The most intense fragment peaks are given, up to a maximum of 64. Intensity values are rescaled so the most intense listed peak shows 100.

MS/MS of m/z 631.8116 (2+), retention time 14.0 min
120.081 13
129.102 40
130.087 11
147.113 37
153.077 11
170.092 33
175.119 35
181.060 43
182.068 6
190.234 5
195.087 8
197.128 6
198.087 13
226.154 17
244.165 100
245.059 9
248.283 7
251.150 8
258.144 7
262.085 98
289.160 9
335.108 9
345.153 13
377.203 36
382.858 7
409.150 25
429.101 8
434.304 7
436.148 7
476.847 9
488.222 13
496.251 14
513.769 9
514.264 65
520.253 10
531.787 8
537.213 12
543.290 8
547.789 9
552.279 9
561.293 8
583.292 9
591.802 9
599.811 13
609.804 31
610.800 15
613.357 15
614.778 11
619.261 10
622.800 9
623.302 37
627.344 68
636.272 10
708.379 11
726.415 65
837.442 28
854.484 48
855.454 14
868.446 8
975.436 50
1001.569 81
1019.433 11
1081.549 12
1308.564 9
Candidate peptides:
1. NM[+15.9949]FQVIHTEK, 99%
Molecular formula: C55H87N15O17S
Precursor mass error: -3.1 ppm
Explained intensity: 50%
Stretches of unproven order: N1-M2, T8-E9
Identified fragments: 262.085 b2, 627.344 y5, 514.264 y4, 726.415 y6, 854.484 y7, 129.102 y1-H2O, 623.302 parent-NH3++, 147.113 y1, 377.203 y3, 837.442 y7-NH3, 409.150 b3, 496.251 y4-H2O, 120.081 immonium F, 599.811 parent-CH4SO++, 345.153 b3-CH4SO, 198.087 b2-CH4SO, 537.213 b4, 130.087 y1-NH3, 619.261 b5-NH3, 636.272 b5, 245.059 b2-NH3, 622.800 parent-H2O++, 251.150 internal-IH, 258.144 y2-H2O

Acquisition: Source species: Homo sapiens. Recorded for this sample: run type: fraction series; strain: HEK293; material: cells; fraction: 17. Cleavage enzyme: trypsin. Fragmentation by HCD.